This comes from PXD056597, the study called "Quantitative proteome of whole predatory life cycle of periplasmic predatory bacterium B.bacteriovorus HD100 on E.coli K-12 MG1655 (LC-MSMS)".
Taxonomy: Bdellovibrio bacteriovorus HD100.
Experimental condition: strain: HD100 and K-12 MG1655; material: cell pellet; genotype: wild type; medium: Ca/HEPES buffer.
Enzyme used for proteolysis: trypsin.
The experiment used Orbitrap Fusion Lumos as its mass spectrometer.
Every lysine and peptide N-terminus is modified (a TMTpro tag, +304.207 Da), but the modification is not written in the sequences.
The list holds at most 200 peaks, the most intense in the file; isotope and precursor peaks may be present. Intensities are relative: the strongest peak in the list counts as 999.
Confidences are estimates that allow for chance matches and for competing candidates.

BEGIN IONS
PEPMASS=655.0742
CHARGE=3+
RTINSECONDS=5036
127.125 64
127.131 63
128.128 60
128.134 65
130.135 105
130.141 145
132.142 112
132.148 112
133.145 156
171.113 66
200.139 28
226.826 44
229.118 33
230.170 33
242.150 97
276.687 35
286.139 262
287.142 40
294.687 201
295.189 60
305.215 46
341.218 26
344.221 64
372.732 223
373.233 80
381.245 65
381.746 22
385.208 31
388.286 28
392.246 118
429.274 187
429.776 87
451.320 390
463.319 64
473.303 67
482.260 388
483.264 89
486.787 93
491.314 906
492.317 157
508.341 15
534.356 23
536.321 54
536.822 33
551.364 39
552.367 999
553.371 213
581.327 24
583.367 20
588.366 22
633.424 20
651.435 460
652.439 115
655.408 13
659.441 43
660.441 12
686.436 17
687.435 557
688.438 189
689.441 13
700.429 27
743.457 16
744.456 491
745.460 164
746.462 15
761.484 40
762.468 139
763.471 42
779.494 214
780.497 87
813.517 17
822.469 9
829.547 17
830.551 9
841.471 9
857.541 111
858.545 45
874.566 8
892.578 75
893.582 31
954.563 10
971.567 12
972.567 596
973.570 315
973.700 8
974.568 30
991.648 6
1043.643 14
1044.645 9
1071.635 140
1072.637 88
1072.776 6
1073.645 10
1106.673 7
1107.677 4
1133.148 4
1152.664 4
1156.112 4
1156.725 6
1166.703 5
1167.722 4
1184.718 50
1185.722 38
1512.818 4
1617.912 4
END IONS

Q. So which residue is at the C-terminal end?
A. K, that is, lysine.

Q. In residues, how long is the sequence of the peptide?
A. The peptide has 13 residues.

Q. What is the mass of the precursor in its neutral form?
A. A neutral mass of 1962.201 Da follows from (m/z − 1.00728) × 3.

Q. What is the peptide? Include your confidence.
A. SVPVGLDVLQVTK [99%]

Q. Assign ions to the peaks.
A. [(127.125, "reporter"), (127.131, "reporter"), (128.128, "reporter"), (128.134, "reporter"), (130.135, "reporter"), (130.141, "reporter"), (132.142, "reporter"), (132.148, "reporter"), (133.145, "reporter"), (171.113, "GL internal"), (229.118, "LD internal"), (242.150, "LQ internal"), (276.687, "y(2)++"), (286.139, "GLD internal"), (287.142, "GLD internal M+1"), (305.215, "tag ion"), (341.218, "VLQ internal"), (381.245, "y(4)-H2O++"), (381.746, "y(4)-H2O++ M+1"), (385.208, "VGLD internal"), (392.246, "b(1)"), (451.320, "y(1)"), (463.319, "a(2)"), (473.303, "b(2)-H2O"), (482.260, "PVGLD internal"), (483.264, "PVGLD internal M+1"), (491.314, "b(2)"), (492.317, "b(2) M+1"), (534.356, "y(2)-H2O"), (552.367, "y(2)"), (553.371, "y(2) M+1"), (581.327, "PVGLDV internal"), (588.366, "b(3)"), (633.424, "y(3)-H2O"), (651.435, "y(3)"), (652.439, "y(3) M+1"), (659.441, "a(4)"), (660.441, "a(4) M+1"), (687.435, "b(4)"), (688.438, "b(4) M+1"), (689.441, "b(4) M+2"), (744.456, "b(5)"), (745.460, "b(5) M+1"), (746.462, "b(5) M+2"), (761.484, "y(4)-H2O"), (762.468, "y(4)-NH3"), (763.471, "y(4)-NH3 M+1"), (779.494, "y(4)"), (780.497, "y(4) M+1"), (829.547, "a(6)"), (830.551, "a(6) M+1"), (857.541, "b(6)"), (858.545, "b(6) M+1"), (874.566, "y(5)-H2O"), (892.578, "y(5)"), (893.582, "y(5) M+1"), (954.563, "b(7)-H2O"), (972.567, "b(7)"), (973.570, "b(7) M+1"), (974.568, "b(7) M+2"), (991.648, "y(6)"), (1043.643, "a(8)"), (1044.645, "a(8) M+1"), (1071.635, "b(8)"), (1072.637, "b(8) M+1"), (1073.645, "b(8) M+2"), (1106.673, "y(7)"), (1107.677, "y(7) M+1"), (1156.725, "a(9)"), (1166.703, "b(9)-H2O"), (1184.718, "b(9)"), (1185.722, "b(9) M+1")]

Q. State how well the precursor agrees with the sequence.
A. A theoretical m/z of 655.0743 puts the error at -0.1 ppm.

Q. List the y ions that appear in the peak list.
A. y1, y2, y3, y4, y5, y6 and y7.

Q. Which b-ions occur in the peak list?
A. b1, b2, b3, b4, b5, b6, b7, b8 and b9.